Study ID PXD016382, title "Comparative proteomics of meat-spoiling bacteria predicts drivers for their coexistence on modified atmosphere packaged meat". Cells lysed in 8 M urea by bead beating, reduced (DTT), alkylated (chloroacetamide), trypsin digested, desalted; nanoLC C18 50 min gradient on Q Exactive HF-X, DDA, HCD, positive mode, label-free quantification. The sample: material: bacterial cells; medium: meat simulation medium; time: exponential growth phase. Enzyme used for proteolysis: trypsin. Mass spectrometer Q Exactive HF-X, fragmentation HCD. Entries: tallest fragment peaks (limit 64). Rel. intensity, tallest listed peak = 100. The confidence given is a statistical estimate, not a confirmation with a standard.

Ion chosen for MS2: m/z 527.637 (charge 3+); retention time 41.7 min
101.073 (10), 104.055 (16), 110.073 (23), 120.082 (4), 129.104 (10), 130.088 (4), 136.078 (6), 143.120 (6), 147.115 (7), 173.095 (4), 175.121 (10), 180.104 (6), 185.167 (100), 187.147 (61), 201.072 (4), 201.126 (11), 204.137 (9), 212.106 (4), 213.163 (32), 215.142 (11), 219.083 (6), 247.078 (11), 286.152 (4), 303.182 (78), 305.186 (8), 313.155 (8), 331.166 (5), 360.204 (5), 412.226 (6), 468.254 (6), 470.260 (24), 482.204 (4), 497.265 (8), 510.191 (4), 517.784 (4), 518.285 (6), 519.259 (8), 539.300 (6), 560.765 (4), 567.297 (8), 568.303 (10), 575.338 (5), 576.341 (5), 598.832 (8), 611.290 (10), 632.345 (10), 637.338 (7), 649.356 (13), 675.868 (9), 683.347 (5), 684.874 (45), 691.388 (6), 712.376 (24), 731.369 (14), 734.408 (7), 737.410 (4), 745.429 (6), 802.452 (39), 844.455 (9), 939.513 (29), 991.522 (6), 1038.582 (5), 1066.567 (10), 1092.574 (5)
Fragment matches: {"175.121": "y1 +R", "303.182": "y2 +Q", "519.259": "y4 +TD", "632.345": "y5 +I", "745.429": "y6 +L", "802.452": "y7 +G", "939.513": "y8 +H", "470.260": "y8^2", "1038.582": "y9 +V", "598.832": "y11^2 +GT", "649.356": "y12^2 +T", "684.874": "y13^2 +A", "734.408": "y14^2 +V", "213.163": "b2 +LV", "286.152": "y2-NH3", "675.868": "y13-H2O^2", "185.167": "a2", "173.095": "int. AT", "187.147": "int. IT-CO", "201.126": "int. TV", "215.142": "int. IT", "331.166": "int. ATGT", "101.073": "Q immonium", "110.073": "H immonium"}
Possible peptides:
1) LVATGTVHGLITDQR, 99%
Bond coverage: 12 of 14; Observed mass: 1579.889 Da; Order not fixed by the main ion series: G5-T6, T12-D13